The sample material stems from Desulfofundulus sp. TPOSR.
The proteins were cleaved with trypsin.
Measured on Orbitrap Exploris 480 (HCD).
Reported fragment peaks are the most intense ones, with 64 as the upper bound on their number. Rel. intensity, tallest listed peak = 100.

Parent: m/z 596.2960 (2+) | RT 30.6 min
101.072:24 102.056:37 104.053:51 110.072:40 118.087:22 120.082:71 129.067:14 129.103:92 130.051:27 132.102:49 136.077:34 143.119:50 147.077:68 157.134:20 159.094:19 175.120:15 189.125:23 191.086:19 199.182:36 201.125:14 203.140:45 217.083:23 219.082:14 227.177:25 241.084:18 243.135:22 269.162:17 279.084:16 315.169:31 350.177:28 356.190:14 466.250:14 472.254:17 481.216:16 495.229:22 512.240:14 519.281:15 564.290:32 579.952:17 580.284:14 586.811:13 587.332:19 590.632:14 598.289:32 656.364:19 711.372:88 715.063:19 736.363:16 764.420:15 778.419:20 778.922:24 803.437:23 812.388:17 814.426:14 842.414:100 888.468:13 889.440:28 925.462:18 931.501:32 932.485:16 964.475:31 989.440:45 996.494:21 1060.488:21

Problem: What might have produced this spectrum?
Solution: {"KADPGELMM[Oxidation]AL": "high"}

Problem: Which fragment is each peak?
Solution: 102.056 = E immonium; 104.053 = M immonium; 132.102 = y1; 203.140 = y2; 315.169 = b3; 350.177 = y3; 356.190 = b7++; 481.216 = y4; 495.229 = b9++; 598.289 = b6; 711.372 = b7; 842.414 = b8; 989.440 = b9; 996.494 = b10-CH4SO; 1060.488 = b10

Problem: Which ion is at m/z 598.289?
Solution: It is b6 at m/z 598.289: the first 6 residues (KADPGE), charge 1+.